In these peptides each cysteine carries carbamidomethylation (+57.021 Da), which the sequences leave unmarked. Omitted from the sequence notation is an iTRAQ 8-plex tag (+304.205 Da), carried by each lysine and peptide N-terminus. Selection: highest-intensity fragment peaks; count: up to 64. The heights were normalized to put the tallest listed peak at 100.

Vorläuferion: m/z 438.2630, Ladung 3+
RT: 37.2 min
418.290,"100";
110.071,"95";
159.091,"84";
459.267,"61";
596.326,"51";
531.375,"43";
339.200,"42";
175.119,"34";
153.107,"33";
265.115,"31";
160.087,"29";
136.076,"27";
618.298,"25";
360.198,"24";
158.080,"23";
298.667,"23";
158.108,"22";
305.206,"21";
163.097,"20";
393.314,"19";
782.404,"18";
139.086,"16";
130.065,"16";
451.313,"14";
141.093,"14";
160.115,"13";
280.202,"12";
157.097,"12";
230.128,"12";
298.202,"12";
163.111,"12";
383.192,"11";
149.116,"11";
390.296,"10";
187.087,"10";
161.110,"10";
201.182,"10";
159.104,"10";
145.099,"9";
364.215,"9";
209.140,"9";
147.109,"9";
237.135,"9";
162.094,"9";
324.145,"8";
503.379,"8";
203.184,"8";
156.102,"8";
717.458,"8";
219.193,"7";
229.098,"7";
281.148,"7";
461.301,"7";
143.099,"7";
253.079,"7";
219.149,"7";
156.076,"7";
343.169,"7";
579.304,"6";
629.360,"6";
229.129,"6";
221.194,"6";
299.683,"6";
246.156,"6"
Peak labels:
  175.119 y1 +R
  246.156 y2 +A
  360.198 y3 +N
  459.267 y4 +V
  596.326 y5 +H
  298.667 y5++
  782.404 y6 +W
  531.375 b2 +LI
  717.458 b3 +W
  229.129 y2-NH3
  343.169 y3-NH3
  579.304 y5-NH3
  383.192 y6-NH3++
  209.140 int(HV-CO)
  237.135 int(HV)
  324.145 int(WH)
  110.071 immonium H
  159.091 immonium W
Candidate sequences:
1. LIWHVNAR | 0.99
Modifications: only the fixed ones; Calculated mass: 1311.7718 Da; Cleavages seen: 6 of 7; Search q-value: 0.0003; Protein match: Alpha-mannosidase (C7M84_021358, A0A3R7QZR3); Taxon: Penaeus vannamei; Measured neutral mass: 1311.767 Da; Residues the ladder does not order: L1-I2

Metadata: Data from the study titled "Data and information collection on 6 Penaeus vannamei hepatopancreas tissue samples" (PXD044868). The sample under study is from Penaeus vannamei. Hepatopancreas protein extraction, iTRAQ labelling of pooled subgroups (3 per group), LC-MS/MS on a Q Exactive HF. Conditions of this sample: material: hepatopancreas; treatment: white spot syndrome virus infection; time: 12 h post infection. Digestion protease: trypsin. Measured on Q Exactive HF.